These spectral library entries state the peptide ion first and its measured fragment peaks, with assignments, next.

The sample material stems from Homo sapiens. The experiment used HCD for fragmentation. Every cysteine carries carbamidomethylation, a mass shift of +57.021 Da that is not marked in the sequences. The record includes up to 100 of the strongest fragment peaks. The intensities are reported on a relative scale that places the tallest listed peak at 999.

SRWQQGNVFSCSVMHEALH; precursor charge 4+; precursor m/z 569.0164
156.076 ... 999 <y1>
857.399 ... 842 <b7>
159.091 ... 832 <Imm-W>
558.277 ... 542 <b4>
554.619 ... 538
746.401 ... 528
614.216 ... 513
534.265 ... 495
737.329 ... 450 <y6>
560.338 ... 431
585.751 ... 414 <y10^2+>
923.440 ... 365 <y8>
606.298 ... 352 <y5>
447.237 ... 299
1170.495 ... 296 <y10>
227.113 ... 285 <b2-NH3>
631.373 ... 277
743.354 ... 273 <b6>
451.228 ... 271 <y4-H2O>
614.710 ... 261
178.052 ... 251
248.069 ... 229 <int SC>
600.214 ... 148
159.112 ... 145
530.279 ... 143 <a4>
703.846 ... 140
159.076 ... 138
659.281 ... 133 <y11^2+>
963.399 ... 128
928.480 ... 127
357.210 ... 122
671.256 ... 121
286.102 ... 119
686.333 ... 119 <b5>
945.406 ... 119
582.273 ... 115
956.464 ... 114 <b8>
219.148 ... 114
829.397 ... 113 <a7>
659.794 ... 113
340.196 ... 113 <y3>
244.139 ... 112 <b2>
670.751 ... 112
430.217 ... 111 <b3>
1162.507 ... 109
600.728 ... 108
575.299 ... 107
908.359 ... 104
207.112 ... 104
540.276 ... 104
440.177 ... 103
1015.443 ... 103 <y17^2+>
720.328 ... 101
902.348 ... 100
840.364 ... 100 <b7-NH3>
523.217 ... 99
907.356 ... 98
469.242 ... 98 <y4>
658.344 ... 97
657.257 ... 95
374.236 ... 94
542.728 ... 94
682.327 ... 92
726.339 ... 91 <b6-NH3>
548.620 ... 90
366.142 ... 90
767.405 ... 89
687.326 ... 88
175.118 ... 86
1049.447 ... 86
226.117 ... 86 <y4-H2O^2+>
534.688 ... 84
821.321 ... 83
760.377 ... 83
542.239 ... 82 <y9^2+>
199.180 ... 81
228.134 ... 81
240.133 ... 79
261.159 ... 79
246.181 ... 79
244.091 ... 78
187.086 ... 77
279.642 ... 77 <b4^2+>
356.230 ... 76
172.071 ... 75 <int GN>
462.720 ... 73 <y8^2+ M+1>
456.226 ... 71
462.219 ... 71 <y8^2+>
173.127 ... 69
429.211 ... 69
414.267 ... 67
213.032 ... 67
170.059 ... 66
335.100 ... 66 <int SCS>
186.123 ... 63
200.138 ... 57
187.144 ... 57
256.164 ... 52
183.111 ... 45
171.094 ... 43
Probability correct: 99%

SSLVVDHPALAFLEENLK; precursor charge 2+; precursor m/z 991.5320
1244.689 ... 999 <y11>
738.377 ... 934 <b7>
387.223 ... 650 <b4>
270.145 ... 563 <b3-H2O>
710.381 ... 417 <a7>
288.155 ... 393 <b3>
503.282 ... 389 <y4>
374.239 ... 248 <y3>
359.228 ... 248 <a4>
1381.746 ... 227 <y12>
260.197 ... 208 <y2>
1090.594 ... 200 <b11>
1497.779 ... 193 <y13 M+1>
632.324 ... 192 <y5>
486.293 ... 192 <b5>
1496.778 ... 185 <y13>
963.517 ... 183 <y8>
601.317 ... 177 <b6>
1019.557 ... 168 <b10>
892.476 ... 163 <y7>
1237.651 ... 162 <b12>
745.408 ... 159 <y6>
147.113 ... 140 <y1>
720.367 ... 139 <b7-H2O>
983.033 ... 132 <prec-H2O^2+ M+1>
129.102 ... 129 <y1-H2O>
1350.744 ... 126 <b13>
110.072 ... 123 <Imm-H>
1596.826 ... 123
691.377 ... 120 <y12^2+>
357.213 ... 118 <y3-NH3>
1595.845 ... 118 <y14>
1147.641 ... 108 <y10>
485.272 ... 107 <y4-H2O>
253.093 ... 106 <int DH>
235.118 ... 102 <int HP>
243.133 ... 102 <int LE>
787.468 ... 102
906.468 ... 102 <b9>
130.086 ... 101 <y1-NH3>
173.128 ... 100 <int SL-CO>
355.125 ... 93 <int EEN-H2O>
1480.771 ... 90 <b14 M+1>
1609.796 ... 88
918.486 ... 87 <b17^2+>
983.511 ... 87
602.328 ... 85
1479.773 ... 84 <b14>
352.161 ... 84 <int VDH>
369.213 ... 83 <b4-H2O>
848.460 ... 83
639.311 ... 78
682.873 ... 78
982.527 ... 76 <prec-H2O^2+>
458.297 ... 73 <a5>
502.249 ... 72
120.081 ... 70 <Imm-F>
468.287 ... 69 <b5-H2O>
373.136 ... 69 <int EEN>
1077.604 ... 69
1074.585 ... 69
201.123 ... 69 <int SL>
324.165 ... 64
1073.579 ... 62
259.091 ... 44 <int EE>
175.119 ... 44
1076.596 ... 41 <y9>
373.254 ... 41
583.311 ... 41 <b6-H2O>
771.444 ... 39
693.359 ... 39
798.425 ... 38 <y14^2+>
682.368 ... 38 <y12-H2O^2+>
314.171 ... 38 <int VVD>
1608.813 ... 38 <b15>
835.433 ... 37 <b8>
169.096 ... 35 <int PA>
486.219 ... 33 <int LEEN>
578.331 ... 32
236.067 ... 31
241.082 ... 31 <int EE-H2O>
1227.661 ... 31 <y11-NH3>
811.479 ... 30
342.201 ... 30
748.883 ... 30 <y13^2+>
702.364 ... 30
282.179 ... 29 <int PAL>
1391.658 ... 29
156.077 ... 28
479.259 ... 28
200.139 ... 27
691.889 ... 26
225.099 ... 25 <int DH-CO>
372.175 ... 25 <int LEE>
621.300 ... 25
876.457 ... 24
300.192 ... 24 <int SLV>
619.340 ... 24
441.271 ... 23
861.935 ... 23 <b16^2+>
Probability correct: 99%

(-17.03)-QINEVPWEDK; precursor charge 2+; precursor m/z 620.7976
674.315 ... 999 <y5>
339.167 ... 426 <b3>
244.093 ... 422 <int NE>
468.210 ... 286 <b4>
197.129 ... 181 <a2>
226.083 ... 161 <int NE-H2O>
207.113 ... 160 <b2-H2O>
284.140 ... 157 <int PW>
773.383 ... 156 <y6>
706.436 ... 152
528.209 ... 147 <int PWED>
413.182 ... 146 <int PWE>
373.172 ... 134 <y3-H2O>
120.081 ... 132
391.183 ... 122 <y3>
577.262 ... 122 <y4>
225.124 ... 113 <b2>
136.076 ... 105
451.183 ... 102 <b4-NH3>
262.140 ... 93 <y2>
256.145 ... 76 <int PW-CO>
159.113 ... 75
322.141 ... 71 <b3-NH3>
624.810 ... 70
147.113 ... 66 <y1>
656.306 ... 62 <y5-H2O>
745.874 ... 61
175.119 ... 60
440.215 ... 59 <a4>
129.102 ... 55 <y1-H2O>
504.245 ... 55
681.854 ... 54
235.108 ... 54
110.072 ... 53
681.351 ... 48
343.162 ... 46 <int NEV>
546.219 ... 46
522.255 ... 42
210.079 ... 36
216.099 ... 35 <int NE-CO>
102.056 ... 35 <Imm-E>
280.129 ... 35
130.087 ... 33 <y1-NH3>
129.066 ... 33
125.071 ... 32
187.108 ... 32
215.139 ... 30
429.224 ... 30
902.428 ... 28 <y7>
478.757 ... 28
279.146 ... 27
884.418 ... 27 <y7-H2O>
332.125 ... 26
159.092 ... 25 <Imm-W>
350.135 ... 24
294.145 ... 24
183.113 ... 24
737.370 ... 24
177.103 ... 23
431.156 ... 23 <int WED>
293.114 ... 23
364.151 ... 22
201.124 ... 22 <int EV-CO>
311.172 ... 22 <a3>
325.151 ... 22 <int NEV-H2O>
298.140 ... 21
185.056 ... 20
226.119 ... 20
490.729 ... 20
557.270 ... 20
840.414 ... 19
182.082 ... 19
316.130 ... 18 <int WE>
340.150 ... 18
450.201 ... 18 <b4-H2O>
337.660 ... 17 <y5^2+>
101.072 ... 17 <Imm-Q>
297.157 ... 17
210.067 ... 16
119.082 ... 16
755.370 ... 16 <y6-H2O>
543.275 ... 16
115.087 ... 15
227.067 ... 15
229.119 ... 15 <int EV>
284.124 ... 13
169.134 ... 10
857.436 ... 10
249.160 ... 10
Probability correct: 99%